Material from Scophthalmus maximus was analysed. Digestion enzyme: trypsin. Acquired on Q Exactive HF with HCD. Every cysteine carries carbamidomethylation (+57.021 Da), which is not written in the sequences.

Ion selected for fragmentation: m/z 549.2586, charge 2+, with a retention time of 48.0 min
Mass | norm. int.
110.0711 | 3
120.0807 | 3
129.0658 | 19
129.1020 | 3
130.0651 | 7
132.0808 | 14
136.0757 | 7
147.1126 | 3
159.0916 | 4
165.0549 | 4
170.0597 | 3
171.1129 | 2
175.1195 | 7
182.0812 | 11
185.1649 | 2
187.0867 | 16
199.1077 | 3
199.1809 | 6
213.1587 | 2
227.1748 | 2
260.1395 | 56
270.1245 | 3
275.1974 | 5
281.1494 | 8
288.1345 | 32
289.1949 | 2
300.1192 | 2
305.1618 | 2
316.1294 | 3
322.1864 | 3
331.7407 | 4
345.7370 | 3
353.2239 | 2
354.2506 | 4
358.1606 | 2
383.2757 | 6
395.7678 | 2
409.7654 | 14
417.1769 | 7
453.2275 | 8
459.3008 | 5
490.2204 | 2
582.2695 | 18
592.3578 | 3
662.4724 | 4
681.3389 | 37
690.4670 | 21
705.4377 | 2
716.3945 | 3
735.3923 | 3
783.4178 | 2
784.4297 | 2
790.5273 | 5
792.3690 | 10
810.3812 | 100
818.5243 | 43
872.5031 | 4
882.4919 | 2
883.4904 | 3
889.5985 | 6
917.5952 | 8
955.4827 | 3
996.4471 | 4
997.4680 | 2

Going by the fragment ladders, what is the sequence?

Given a precursor m/z of 549.2586 and a charge of 2+, the neutral mass equals 1096.503 Da.

The y ladder begins at 19.018 (water plus a proton) and is read from the C-terminus:
y1 175.1195: +156.1017 = R
y2 322.1864: +147.0669 = F
y3 453.2275: +131.0411 = M
y4 582.2695: +129.0420 = E
y5 681.3389: +99.0694 = V
y6 810.3812: +129.0423 = E
Delta mass, final y ion to intact peptide (MH+): 287.13 = a gap, perhaps M + R, or T + W

b ladder as read from the N-terminus, with a proton (1.007) as the base:
b2 288.1345: +287.1272 = a gap, perhaps M + R, or T + W
b3 417.1769: +129.0424 = E

These steps get as far as [287.1272 Da]EVEMFR, leaving the gaps open.

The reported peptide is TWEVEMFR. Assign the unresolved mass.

TW accounts for the 287.1272 gap (calc. 287.127).
The whole peptide comes to 1096.501 Da, against 1096.503 measured.

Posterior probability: 99%
Fragment annotation: 120.0807: immonium F | 159.0916: immonium W | 175.1195: y(1) | 260.1395: a(2) | 270.1245: b(2)-H2O | 288.1345: b(2) | 305.1618: y(2)-NH3 | 316.1294: internal WE | 322.1864: y(2) | 358.1606: internal EVE | 417.1769: b(3) | 453.2275: y(3) | 490.2204: y(7)-NH3++ | 582.2695: y(4) | 681.3389: y(5) | 792.3690: y(6)-H2O | 810.3812: y(6)